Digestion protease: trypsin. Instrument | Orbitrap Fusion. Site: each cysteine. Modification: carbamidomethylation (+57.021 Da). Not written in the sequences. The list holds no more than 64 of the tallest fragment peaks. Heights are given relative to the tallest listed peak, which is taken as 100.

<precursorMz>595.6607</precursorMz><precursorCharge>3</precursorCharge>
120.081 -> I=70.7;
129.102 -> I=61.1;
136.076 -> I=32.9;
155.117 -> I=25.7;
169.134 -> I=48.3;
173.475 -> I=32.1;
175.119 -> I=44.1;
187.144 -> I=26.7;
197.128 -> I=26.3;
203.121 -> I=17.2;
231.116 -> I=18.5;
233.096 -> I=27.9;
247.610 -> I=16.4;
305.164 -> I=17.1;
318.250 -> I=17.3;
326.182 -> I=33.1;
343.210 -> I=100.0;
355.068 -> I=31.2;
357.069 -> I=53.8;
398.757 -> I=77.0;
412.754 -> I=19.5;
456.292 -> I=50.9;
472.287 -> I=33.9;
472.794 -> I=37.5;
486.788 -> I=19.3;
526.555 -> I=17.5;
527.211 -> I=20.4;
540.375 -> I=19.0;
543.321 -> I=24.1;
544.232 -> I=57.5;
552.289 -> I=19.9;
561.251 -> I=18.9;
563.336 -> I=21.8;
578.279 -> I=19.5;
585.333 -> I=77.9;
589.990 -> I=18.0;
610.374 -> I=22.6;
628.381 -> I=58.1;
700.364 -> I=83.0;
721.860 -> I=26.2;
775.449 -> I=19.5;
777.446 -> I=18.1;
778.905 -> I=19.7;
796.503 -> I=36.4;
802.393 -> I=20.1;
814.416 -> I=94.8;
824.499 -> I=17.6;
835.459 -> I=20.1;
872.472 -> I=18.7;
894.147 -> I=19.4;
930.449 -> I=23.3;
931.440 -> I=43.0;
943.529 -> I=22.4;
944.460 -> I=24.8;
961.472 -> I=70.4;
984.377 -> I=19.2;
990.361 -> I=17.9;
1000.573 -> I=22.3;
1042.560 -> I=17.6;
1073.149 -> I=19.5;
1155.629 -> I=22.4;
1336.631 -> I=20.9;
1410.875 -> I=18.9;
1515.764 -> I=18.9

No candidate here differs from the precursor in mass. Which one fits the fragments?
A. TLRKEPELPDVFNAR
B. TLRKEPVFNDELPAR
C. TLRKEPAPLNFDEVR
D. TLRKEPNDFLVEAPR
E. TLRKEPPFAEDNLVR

Option B.

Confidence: 0.99
Peak identities: y3 (343.210), y7 (814.416), y6 (700.364), y5 (585.333), F immonium (120.081), y8 (961.472), b5 (628.381), y4 (456.292), y1 (175.119), a7 (796.503), y3-NH3 (326.182), a2 (187.144), b2-H2O (197.128), y8-NH3 (944.460), b5-H2O (610.374), b7++ (412.754), precursor-NH3+++ (589.990), b7 (824.499)